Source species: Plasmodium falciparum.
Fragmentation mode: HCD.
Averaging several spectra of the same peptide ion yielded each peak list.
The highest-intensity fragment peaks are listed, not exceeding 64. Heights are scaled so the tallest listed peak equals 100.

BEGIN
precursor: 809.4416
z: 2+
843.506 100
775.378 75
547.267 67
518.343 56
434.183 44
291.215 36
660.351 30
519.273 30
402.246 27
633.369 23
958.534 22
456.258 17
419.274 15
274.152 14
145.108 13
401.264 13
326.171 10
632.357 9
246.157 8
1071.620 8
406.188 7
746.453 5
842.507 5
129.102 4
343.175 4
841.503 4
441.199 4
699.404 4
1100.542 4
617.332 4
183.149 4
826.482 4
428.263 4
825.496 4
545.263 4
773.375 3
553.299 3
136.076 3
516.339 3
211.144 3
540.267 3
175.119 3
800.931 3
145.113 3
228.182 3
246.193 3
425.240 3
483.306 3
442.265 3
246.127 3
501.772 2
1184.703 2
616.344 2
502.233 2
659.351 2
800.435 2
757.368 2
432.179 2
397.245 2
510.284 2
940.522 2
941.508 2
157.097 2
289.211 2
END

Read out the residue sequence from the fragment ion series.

With a charge of 2+, the precursor at m/z 809.4416 amounts to 1616.869 Da as a neutral molecule.

With water plus a proton (19.018) as the starting point, the y ladder from the C-terminus reads:
y1 291.215: +272.197 = K(+144.10)
y2 419.274: +128.059 = Q
y3 518.343: +99.069 = V
y4 633.369: +115.026 = D
y5 746.453: +113.084 = L/I
y6 843.506: +97.053 = P
y7 958.534: +115.028 = D
y8 1071.620: +113.086 = L/I
y9 1184.703: +113.083 = L/I
Subtract the last y ion from the whole peptide (MH+): 433.17 = a gap that could be C + W, after taking off the terminal +144.10

b series, N-terminal end first, starting from the mass of a proton (1.007):
b1 274.152: +273.145 = E with the terminal +144.10
b ion 434.183: +160.031 = a gap that could be C + G
b ion 547.267: +113.084 = L/I
b ion 660.351: +113.084 = L/I
b ion 775.378: +115.027 = D
b ion 1100.542: +325.164 = an unread stretch
Subtract the last b ion from the whole peptide (MH+, less water): 499.32 = an unread stretch

These singly charged ions give only part of the sequence: (itraq4)-E<160.031>LLDPLDVQK(itraq4). Mass does not tell L from I, so L stands for either.

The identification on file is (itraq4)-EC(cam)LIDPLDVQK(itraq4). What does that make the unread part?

160.031: C(cam), 160.031 by calculation
The whole peptide comes to 1616.869 Da, against 1616.869 measured.

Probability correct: 99%
Peak identities: intact tag at 145.108 | PL-CO internal at 183.149 | PL internal at 211.144 | a1 at 246.157 | b1 at 274.152 | y1 at 291.215 | IDP internal at 326.171 | y2-H2O at 401.264 | y2-NH3 at 402.246 | a2 at 406.188 | y2 at 419.274 | PLDV internal at 425.240 | b2 at 434.183 | DPLD internal at 441.199 | C(cam)LID internal at 502.233 | y3 at 518.343 | a3 at 519.273 | b3 at 547.267 | PLDVQ internal at 553.299 | y4-NH3 at 616.344 | a4 at 632.357 | y4 at 633.369 | b4 at 660.351 | y5 at 746.453 | b5-H2O at 757.368 | b5 at 775.378 | precursor-H2O^2+ at 800.435 | precursor-NH3^2+ at 800.931 | y6-H2O at 825.496 | y6-NH3 at 826.482 | y6 at 843.506 | y7-H2O at 940.522 | y7-NH3 at 941.508 | y7 at 958.534 | y8 at 1071.620 | b8 at 1100.542 | y9 at 1184.703